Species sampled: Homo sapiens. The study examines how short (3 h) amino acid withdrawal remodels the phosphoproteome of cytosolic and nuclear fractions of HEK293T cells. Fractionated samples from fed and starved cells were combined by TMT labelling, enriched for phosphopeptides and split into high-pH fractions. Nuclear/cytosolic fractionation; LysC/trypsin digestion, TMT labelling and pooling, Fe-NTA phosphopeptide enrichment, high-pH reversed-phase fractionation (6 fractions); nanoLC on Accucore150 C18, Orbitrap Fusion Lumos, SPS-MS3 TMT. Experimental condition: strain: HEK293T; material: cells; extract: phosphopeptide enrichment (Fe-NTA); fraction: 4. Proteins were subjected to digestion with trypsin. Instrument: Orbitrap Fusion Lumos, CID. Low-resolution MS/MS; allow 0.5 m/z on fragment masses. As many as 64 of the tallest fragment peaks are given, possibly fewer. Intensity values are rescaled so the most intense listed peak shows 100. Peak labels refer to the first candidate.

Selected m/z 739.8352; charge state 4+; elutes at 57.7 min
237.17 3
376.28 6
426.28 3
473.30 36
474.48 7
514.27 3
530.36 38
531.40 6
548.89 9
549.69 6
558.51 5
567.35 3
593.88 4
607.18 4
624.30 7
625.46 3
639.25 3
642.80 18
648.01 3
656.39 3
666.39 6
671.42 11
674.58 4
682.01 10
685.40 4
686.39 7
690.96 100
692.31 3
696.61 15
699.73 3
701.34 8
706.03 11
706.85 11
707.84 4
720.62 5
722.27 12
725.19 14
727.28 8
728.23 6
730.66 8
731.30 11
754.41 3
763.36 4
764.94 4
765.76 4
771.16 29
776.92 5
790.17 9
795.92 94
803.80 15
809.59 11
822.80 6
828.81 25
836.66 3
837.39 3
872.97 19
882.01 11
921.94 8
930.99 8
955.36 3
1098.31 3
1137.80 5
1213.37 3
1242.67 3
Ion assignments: 530.36 = y3, 473.30 = y2, 642.80 = b9++, 696.61 = y12++, 725.19 = y13++, 882.01 = b15-H3PO4++, 671.42 = b10++, 731.30 = b4, 548.89 = y9++, 474.48 = y2 isotope, 531.40 = y3 isotope, 376.28 = y1, 1098.31 = b7, 648.01 = y11++, 237.17 = y2++, 1213.37 = b8
Possible identities:
  [+229.1629]-DEEQS[+79.9663]EADAGS[+79.9663]GPPTPGPTTLGPK[+229.1629] (more likely than not)
  [+229.1629]-DEEQS[+79.9663]EADAGSGPPT[+79.9663]PGPTTLGPK[+229.1629] (less likely)
Source protein: Helicase SRCAP (SRCAP, Q6ZRS2)
Residues: 558-581
Protein's organism: Homo sapiens
Measured neutral mass: 2955.312 Da